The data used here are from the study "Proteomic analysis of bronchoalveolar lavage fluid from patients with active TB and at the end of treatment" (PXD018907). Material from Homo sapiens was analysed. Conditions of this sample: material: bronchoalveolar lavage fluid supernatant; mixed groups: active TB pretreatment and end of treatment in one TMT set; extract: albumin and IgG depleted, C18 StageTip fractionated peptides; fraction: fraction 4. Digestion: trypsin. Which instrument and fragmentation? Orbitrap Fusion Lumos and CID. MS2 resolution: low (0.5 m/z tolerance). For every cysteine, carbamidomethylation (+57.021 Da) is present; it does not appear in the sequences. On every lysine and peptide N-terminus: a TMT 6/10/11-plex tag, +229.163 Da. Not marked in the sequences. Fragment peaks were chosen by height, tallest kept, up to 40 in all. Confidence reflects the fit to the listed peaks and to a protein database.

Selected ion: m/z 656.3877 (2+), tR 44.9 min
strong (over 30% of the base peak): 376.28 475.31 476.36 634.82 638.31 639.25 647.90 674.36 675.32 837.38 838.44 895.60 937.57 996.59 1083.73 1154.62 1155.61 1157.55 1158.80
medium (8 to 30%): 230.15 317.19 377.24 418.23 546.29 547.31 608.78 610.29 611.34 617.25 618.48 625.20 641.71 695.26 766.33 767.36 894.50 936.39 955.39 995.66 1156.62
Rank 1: STGYGAAVK - 0.99
Calculated monoisotopic mass: 1310.7600 Da | Explained intensity: 28% | Bonds covered: 7 of 8 | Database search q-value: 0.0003 | From protein: All-trans-retinol dehydrogenase [NAD(+)] ADH7 (ADH7, P40394) | Location: 189-197 | Protein's organism: Homo sapiens
Matched peaks: 376.28 is y_1, 475.31 is y_2, 638.31 is b_4, 837.38 is y_6 or b_7, 674.36 is y_5, 546.29 is y_3, 766.33 is b_6, 317.19 is b_1, 617.25 is y_4, 418.23 is b_2, 610.29 is a_4, 894.50 is y_7, 936.39 is b_8, 995.66 is y_8, 695.26 is b_5